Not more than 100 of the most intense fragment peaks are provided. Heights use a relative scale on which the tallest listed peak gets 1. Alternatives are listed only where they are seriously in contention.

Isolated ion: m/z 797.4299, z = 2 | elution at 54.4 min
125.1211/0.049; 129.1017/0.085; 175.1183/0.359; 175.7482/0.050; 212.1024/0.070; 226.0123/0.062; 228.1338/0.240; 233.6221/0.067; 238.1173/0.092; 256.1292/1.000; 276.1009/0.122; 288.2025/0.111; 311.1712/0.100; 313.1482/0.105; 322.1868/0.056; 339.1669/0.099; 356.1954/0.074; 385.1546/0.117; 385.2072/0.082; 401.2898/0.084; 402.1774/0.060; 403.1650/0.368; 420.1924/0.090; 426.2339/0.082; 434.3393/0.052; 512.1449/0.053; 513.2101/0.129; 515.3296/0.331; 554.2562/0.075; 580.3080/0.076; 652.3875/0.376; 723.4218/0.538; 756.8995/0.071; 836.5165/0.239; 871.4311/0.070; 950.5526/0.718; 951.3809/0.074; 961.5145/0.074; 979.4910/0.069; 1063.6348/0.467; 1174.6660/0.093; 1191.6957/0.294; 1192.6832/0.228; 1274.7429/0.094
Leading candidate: (carb)-N(deam)LMQLNLAHNILR - highly likely, 90% / (carb)-NLMQ(deam)LNLAHNILR - less likely, 10%
Modified residues: carbamylation on the N-terminus and deamidation on N1
Formula: C68H116N22O20S
Theoretical neutral mass: 1592.8457 Da
Precursor mass error: -0.3 ppm
Intensity explained: 60%
From protein: Prolargin (PRELP, P51888)
Protein positions: 222-234
Protein's organism: Homo sapiens
Measured neutral mass: 1592.845 Da
Stretches of unproven order: N1-M3
Marked peaks, taking the likeliest candidate:
m/z 175.12: y1
m/z 288.20: y2
m/z 401.29: y3
m/z 515.33: y4
m/z 652.39: y5
m/z 723.42: y6
m/z 836.52: y7
m/z 950.55: y8
m/z 1063.63: y9
m/z 1191.70: y10
m/z 403.17: b3
m/z 871.43: b7
m/z 1174.67: y10-NH3
m/z 385.15: b3-H2O
m/z 513.21: b4-H2O
m/z 228.13: internal LN
m/z 322.19: internal LAH
m/z 356.20: internal QLN

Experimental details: Sample: Homo sapiens. Conditions of this sample: material: lung tissue; clinical group: adjacent non-tumor lung; method: label-free LC-MS/MS, Q Exactive, basic reversed-phase fractionation; fraction: bRPLC fraction 07. Proteolytic enzyme: trypsin. Peptide fragmentation: HCD.